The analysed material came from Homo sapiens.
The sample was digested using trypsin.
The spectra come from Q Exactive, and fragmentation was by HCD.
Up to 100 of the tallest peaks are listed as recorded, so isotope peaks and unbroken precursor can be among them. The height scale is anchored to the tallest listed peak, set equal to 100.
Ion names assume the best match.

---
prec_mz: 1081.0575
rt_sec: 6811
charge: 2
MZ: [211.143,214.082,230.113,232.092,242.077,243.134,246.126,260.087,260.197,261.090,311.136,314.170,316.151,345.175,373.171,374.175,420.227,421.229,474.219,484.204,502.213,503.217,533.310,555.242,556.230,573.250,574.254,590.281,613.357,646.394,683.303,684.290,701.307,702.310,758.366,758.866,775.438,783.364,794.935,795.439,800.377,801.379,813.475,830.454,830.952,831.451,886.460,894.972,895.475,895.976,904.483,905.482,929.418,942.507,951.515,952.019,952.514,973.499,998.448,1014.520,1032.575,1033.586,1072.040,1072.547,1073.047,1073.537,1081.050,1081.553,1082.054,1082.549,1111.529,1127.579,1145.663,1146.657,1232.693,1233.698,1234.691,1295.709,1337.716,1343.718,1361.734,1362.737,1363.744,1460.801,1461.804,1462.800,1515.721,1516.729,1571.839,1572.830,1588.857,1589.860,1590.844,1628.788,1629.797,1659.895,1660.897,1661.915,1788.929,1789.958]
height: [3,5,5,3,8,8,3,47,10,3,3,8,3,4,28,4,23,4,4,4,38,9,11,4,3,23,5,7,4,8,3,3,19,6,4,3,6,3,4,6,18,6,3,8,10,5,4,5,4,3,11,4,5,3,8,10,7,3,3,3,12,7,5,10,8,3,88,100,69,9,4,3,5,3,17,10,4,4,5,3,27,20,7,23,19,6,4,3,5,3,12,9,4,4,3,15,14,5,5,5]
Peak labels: 260.197 y2 +LK; 420.227 y3 +C(cam); 533.310 y4 +L; 646.394 y5 +L; 775.438 y6 +E; 904.483 y7 +E; 1032.575 y8 +K; 1145.663 y9 +L; 1232.693 y10 +S; 1361.734 y11 +E; 1460.801 y12 +V; 1588.857 y13 +Q; 794.935 y13 2+; 1659.895 y14 +A; 830.454 y14 2+; 1788.929 y15 +E; 894.972 y15 2+; 951.515 y16 2+ +L; 260.087 b2 +(cam)-SD; 373.171 b3 +L; 502.213 b4 +E; 573.250 b5 +A; 701.307 b6 +Q; 800.377 b7 +V; 929.418 b8 +E; 1515.721 b13; 758.366 b13 2+; 1628.788 b14 +L; 1343.718 y11-H2O; 1571.839 y13-NH3; 942.507 y16-H2O 2+; 242.077 b2-H2O; 484.204 b4-H2O; 555.242 b5-H2O; 683.303 b6-H2O; 998.448 b9-H2O; 1111.529 b10-H2O; 232.092 a2; 345.175 a3; 474.219 a4; 1072.040 prec-H2O 2+; 1072.547 prec-NH3 2+; 1081.050 prec 2+; 243.134 int LE; 314.170 int LEA; 316.151 int VES; 261.090 b2 isotope; 374.175 b3 isotope; 421.229 y3 isotope; 503.217 b4 isotope; 574.254 b5 isotope; 702.310 b6 isotope; 758.866 b13 2+ isotope; 795.439 y13 2+ isotope; 801.379 b7 isotope; 830.952 y14 2+ isotope; 831.451 y14 2+ 2nd isotope; 895.475 y15 2+ isotope; 895.976 y15 2+ 2nd isotope; 905.482 y7 isotope; 952.019 y16 2+ isotope; 952.514 y16 2+ 2nd isotope; 1033.586 y8 isotope; 1073.047 prec-NH3 2+ isotope; 1081.553 prec 2+ isotope; 1082.054 prec 2+ 2nd isotope; 1082.549 prec 2+ 3rd isotope; 1146.657 y9 isotope; 1233.698 y10 isotope; 1234.691 y10 2nd isotope; 1362.737 y11 isotope; 1363.744 y11 2nd isotope; 1461.804 y12 isotope; 1462.800 y12 2nd isotope; 1516.729 b13 isotope; 1572.830 y13-NH3 isotope; 1589.860 y13 isotope; 1629.797 b14 isotope; 1660.897 y14 isotope
Shortlist:
- (cam)-SDLEAQVESLKEELLC(cam)LK: speculative, 30%
- (cam)-SDLEAQVESLKEELIC(cam)LK: speculative, 30%
- SD(cam)LEAQVESLKEELLC(cam)LK: speculative, 15%
Measured neutral mass: 2160.100 Da